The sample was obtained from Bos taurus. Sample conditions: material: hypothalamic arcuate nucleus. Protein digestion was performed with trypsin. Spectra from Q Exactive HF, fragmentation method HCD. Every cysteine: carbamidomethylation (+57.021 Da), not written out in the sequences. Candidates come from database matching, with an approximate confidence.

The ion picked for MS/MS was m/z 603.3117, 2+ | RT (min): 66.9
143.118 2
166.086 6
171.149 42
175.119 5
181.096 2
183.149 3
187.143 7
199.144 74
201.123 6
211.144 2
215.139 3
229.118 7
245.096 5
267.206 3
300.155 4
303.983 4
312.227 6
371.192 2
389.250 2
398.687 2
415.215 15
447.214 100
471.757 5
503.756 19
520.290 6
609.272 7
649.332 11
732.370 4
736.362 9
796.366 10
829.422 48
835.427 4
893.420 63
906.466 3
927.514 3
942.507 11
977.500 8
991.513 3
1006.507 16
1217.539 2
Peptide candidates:
1) VEAAVGEDLFR, 0.90
Mods: none; Chemical formula: C53H84N14O18; Calculated monoisotopic mass: 1204.6088 Da; Backbone bonds with an ion: 5 of 10; Residues whose order the peaks leave open: V1-E2, G6-F10
Labelled peaks: 175.12 is y1 | 201.12 is a2 | 229.12 is b2 | 300.16 is b3 | 371.19 is b4 | 736.36 is y6 | 835.43 is y7 | 906.47 is y8 | 977.50 is y9
Probably mixed in: VVLPMEM(+15.99)TIR, charge 2, m/z 602.83; its peaks: 199.14 is b2 | 312.23 is b3 | 389.25 is y3 | 796.37 is y6 | 893.42 is y7 | 1006.51 is y8